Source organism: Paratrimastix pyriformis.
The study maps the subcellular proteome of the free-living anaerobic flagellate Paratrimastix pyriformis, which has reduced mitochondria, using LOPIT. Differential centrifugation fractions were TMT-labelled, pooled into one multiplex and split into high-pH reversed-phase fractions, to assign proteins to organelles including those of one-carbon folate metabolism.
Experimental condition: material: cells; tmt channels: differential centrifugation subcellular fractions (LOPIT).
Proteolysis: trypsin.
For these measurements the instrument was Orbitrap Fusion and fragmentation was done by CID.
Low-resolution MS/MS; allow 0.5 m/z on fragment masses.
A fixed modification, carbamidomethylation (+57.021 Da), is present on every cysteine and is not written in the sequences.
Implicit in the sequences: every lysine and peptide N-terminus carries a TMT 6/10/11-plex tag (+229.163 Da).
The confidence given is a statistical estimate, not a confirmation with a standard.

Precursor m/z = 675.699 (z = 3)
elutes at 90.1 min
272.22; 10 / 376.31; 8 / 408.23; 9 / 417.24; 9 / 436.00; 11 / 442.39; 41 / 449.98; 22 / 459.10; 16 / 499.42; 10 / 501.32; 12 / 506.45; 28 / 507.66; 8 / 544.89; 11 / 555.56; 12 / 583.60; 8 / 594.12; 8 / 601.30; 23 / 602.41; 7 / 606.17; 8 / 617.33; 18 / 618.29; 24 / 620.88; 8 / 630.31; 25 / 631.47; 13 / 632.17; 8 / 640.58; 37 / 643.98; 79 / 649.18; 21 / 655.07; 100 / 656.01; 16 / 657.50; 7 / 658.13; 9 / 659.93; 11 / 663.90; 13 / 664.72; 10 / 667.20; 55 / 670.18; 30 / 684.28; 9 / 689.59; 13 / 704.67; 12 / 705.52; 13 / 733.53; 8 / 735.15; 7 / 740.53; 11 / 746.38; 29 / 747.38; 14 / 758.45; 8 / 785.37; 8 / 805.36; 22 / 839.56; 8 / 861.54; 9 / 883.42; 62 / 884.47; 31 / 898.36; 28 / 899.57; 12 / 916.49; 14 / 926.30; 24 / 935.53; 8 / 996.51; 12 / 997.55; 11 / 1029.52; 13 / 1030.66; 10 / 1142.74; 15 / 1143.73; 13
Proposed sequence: SALEQGTLIHEAELER
Assignment confidence: 0.99
PTMs: only the fixed ones | Elemental formula: C84[13C]4H146N23[15N]O30 | Explained intensity: 40% | Protein: Uncharacterized protein (PAPYR_3297, A0ABQ8UN93) | Location: 122-137 | Organism: Paratrimastix pyriformis | Precursor neutral mass: 2024.075 Da | Stretches of unproven order: S1-L3
Annotation:
272.22; 10 = none / 376.31; 8 = none / 408.23; 9 = none / 417.24; 9 = y3+ / 436.00; 11 = none / 442.39; 41 = y7++ / 449.98; 22 = none / 459.10; 16 = none / 499.42; 10 = none / 501.32; 12 = b3+ / 506.45; 28 = b8-H2O++ / 507.66; 8 = none / 544.89; 11 = none / 555.56; 12 = y9++ / 583.60; 8 = none / 594.12; 8 = none / 601.30; 23 = none / 602.41; 7 = none / 606.17; 8 = y10++ / 617.33; 18 = y5+ / 618.29; 24 = none / 620.88; 8 = none / 630.31; 25 = b4+ / 631.47; 13 = b4+ iso1 / 632.17; 8 = none / 640.58; 37 = b10++ / 643.98; 79 = none / 649.18; 21 = none / 655.07; 100 = none / 656.01; 16 = none / 657.50; 7 = none / 658.13; 9 = none / 659.93; 11 = none / 663.90; 13 = none / 664.72; 10 = none / 667.20; 55 = none / 670.18; 30 = none / 684.28; 9 = none / 689.59; 13 = none / 704.67; 12 = none / 705.52; 13 = none / 733.53; 8 = none / 735.15; 7 = none / 740.53; 11 = b12++ / 746.38; 29 = y6+ / 747.38; 14 = y6+ iso1 / 758.45; 8 = b5+ / 785.37; 8 = none / 805.36; 22 = none / 839.56; 8 = none / 861.54; 9 = b14++ / 883.42; 62 = y7+ / 884.47; 31 = y7+ iso1 / 898.36; 28 = none / 899.57; 12 = none / 916.49; 14 = b7+ / 926.30; 24 = b15++ / 935.53; 8 = none / 996.51; 12 = y8+ / 997.55; 11 = none / 1029.52; 13 = b8+ / 1030.66; 10 = b8+ iso1 / 1142.74; 15 = b9+ / 1143.73; 13 = b9+ iso1